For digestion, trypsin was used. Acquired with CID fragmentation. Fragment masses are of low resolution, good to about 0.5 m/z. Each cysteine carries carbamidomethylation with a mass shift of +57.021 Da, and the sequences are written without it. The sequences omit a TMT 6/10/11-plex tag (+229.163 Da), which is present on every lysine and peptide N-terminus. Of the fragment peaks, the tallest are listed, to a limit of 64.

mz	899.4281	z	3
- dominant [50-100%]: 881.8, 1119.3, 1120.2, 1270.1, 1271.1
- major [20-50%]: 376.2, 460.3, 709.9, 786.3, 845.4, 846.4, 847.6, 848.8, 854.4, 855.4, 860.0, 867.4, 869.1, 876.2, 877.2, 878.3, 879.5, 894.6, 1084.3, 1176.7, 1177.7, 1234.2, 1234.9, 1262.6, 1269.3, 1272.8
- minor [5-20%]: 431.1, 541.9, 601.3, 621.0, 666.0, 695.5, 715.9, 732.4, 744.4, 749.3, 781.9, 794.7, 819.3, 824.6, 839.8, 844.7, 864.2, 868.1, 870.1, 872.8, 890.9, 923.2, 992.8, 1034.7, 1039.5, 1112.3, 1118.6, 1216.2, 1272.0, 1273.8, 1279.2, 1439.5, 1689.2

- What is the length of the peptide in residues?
  20 residues.

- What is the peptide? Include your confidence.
  DDCEQMTGLCSCRPGVAGPK
Est. probability: 0.99

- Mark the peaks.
  - y18²⁺, 1119.3
- y7, 854.4
- y14²⁺, 845.4
- b2, 460.3
- y1, 376.2
- y19²⁺, 1176.7
- y7 13C, 855.4
- b17²⁺, 1084.3
- b4, 749.3
- y4, 601.3
- y13²⁺, 794.7
- b18²⁺, 1112.3
- b10, 1439.5

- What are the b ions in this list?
  b2, b4, b10, b17 and b18.